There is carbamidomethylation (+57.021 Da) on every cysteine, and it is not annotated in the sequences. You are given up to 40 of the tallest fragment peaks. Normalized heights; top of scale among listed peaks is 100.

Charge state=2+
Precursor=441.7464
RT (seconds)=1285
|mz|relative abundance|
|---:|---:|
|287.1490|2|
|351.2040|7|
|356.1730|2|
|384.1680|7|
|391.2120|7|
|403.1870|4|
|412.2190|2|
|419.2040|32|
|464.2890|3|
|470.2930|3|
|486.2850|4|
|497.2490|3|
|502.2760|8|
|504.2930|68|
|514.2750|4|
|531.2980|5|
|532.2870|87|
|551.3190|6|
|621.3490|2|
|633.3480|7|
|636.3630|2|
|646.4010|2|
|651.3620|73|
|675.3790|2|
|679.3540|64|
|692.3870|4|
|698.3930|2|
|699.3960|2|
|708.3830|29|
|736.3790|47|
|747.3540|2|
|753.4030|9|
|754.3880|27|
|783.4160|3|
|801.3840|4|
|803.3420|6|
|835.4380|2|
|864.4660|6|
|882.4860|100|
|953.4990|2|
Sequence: (+27.99)-RFSLFGK
Assignment confidence: fair, 80%
Other candidates: none of these - speculative, 20%
Measured neutral mass: 881.478 Da
Peak labels:
* 351.2040 = y3
* 391.2120 = a3
* 419.2040 = b3
* 464.2890 = y4
* 504.2930 = a4
* 514.2750 = b4-H2O
* 532.2870 = b4
* 551.3190 = y5
* 651.3620 = a5
* 679.3540 = b5
* 698.3930 = y6
* 708.3830 = a6
* 736.3790 = b6
* 882.4860 = p

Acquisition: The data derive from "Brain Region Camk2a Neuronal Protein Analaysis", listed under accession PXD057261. Species: Mus musculus. Sample conditions: extract: BONCAT-labelled protein enrichment (DBCO beads). Protease: trypsin. The peptides were measured on timsTOF Pro.